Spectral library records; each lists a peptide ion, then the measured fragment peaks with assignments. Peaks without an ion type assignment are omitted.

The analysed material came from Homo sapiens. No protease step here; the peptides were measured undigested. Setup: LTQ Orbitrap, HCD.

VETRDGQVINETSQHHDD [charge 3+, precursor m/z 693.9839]
110.071, 16 H immonium
229.117, 13 b2
386.129, 12 y3
393.688, 15 b7²⁺
523.189, 13 y4
651.246, 12 y5
688.302, 10 p-NH3³⁺
738.277, 18 y6
786.369, 77 b7
839.321, 30 y7
857.444, 27 a8
885.438, 100 b8
968.367, 14 y8
970.528, 10 a9
998.522, 15 b9
1064.393, 9 y9-H2O
1082.407, 50 y9
ID confidence: 99%